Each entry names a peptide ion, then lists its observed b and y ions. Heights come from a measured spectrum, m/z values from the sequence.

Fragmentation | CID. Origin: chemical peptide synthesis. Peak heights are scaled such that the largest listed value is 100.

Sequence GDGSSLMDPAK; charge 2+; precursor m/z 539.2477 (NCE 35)
173.056 9 b2+
230.077 7 b3+
281.139 2 y5++
315.203 57 y3+
317.109 13 b4+
404.141 11 b5+
424.713 13 y8++
430.230 80 y4+
453.223 35 y9++
510.737 11 y10++
517.225 30 b6+
561.270 100 y5+
648.266 26 b7+
674.354 54 y6+
761.386 80 y7+
763.293 41 b8+
848.418 13 y8+
905.440 22 y9+
931.383 9 b10+

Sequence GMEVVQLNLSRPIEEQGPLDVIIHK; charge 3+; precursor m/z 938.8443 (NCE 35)
284.172 3 y2+
318.112 6 b3+
397.256 7 y3+
417.180 10 b4+
467.790 4 y8++
496.300 4 y9++
510.340 6 y4+
516.249 10 b5+
560.330 2 y10++
609.408 15 y5+
614.329 2 b11++
624.851 3 y11++
644.307 5 b6+
689.372 6 y12++
719.398 2 b13++
724.435 8 y6+
757.391 15 b7+
783.919 2 b14++
794.441 68 y14++
837.519 3 y7+
848.440 5 b15++
871.434 5 b8+
872.491 52 y15++
912.470 13 b16++
916.007 67 y16++
972.549 30 y17++
984.518 11 b9+
989.507 1 b18++
991.594 43 y9+
1029.571 100 y18++
1046.049 2 b19++
1071.550 10 b10+
1086.113 82 y19++
1103.562 8 b20++
1119.652 6 y10+
1150.142 92 y20++
1153.096 4 b21++
1199.676 81 y21++
1209.639 8 b22++
1227.651 60 b11+
1248.695 17 y11+
1266.181 6 b23++
1313.732 7 y23++
1334.710 15 b24++
1377.737 7 y12+
1379.252 5 y24++
1437.788 7 b13+
1490.821 1 y13+
1566.831 4 b14+
1587.874 10 y14+
1695.873 3 b15+
1823.932 2 b16+

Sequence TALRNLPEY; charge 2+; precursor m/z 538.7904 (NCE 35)
173.092 1 b2+
182.081 4 y1+
383.732 9 b7++
408.177 86 y3+
442.277 3 b4+
448.253 34 b8++
452.748 3 y7++
521.261 4 y4+
556.320 2 b5+
635.304 1 y5+
669.404 100 b6+
766.457 2 b7+
791.405 3 y6+
895.500 18 b8+
904.489 7 y7+

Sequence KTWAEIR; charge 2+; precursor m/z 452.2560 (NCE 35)
175.119 6 y1+
230.150 7 b2+
244.137 1 b4++
288.203 76 y2+
337.685 2 y5++
365.200 1 b6++
388.208 5 y6++
416.229 4 b3+
417.246 38 y3+
487.266 2 b4+
488.283 18 y4+
616.309 31 b5+
674.362 69 y5+
729.393 4 b6+
775.410 100 y6+

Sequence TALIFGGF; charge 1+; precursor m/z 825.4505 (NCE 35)
280.129 4 y3+
286.176 18 b3+
399.260 38 b4+
427.198 72 y4+
540.282 56 y5+
546.329 70 b5+
603.350 72 b6+
653.366 35 y6+
660.372 100 b7+

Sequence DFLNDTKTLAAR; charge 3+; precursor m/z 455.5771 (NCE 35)
175.119 1 y1+
246.156 1 y2+
263.103 13 b2+
317.193 10 y3+
376.187 3 b3+
380.737 7 y7++
417.703 6 b7++
430.277 2 y4+
438.251 3 y8++
468.227 2 b8++
495.272 14 y9++
524.769 3 b9++
531.325 3 y5+
551.814 100 y10++
560.288 3 b10++
605.257 2 b5+
935.447 1 b8+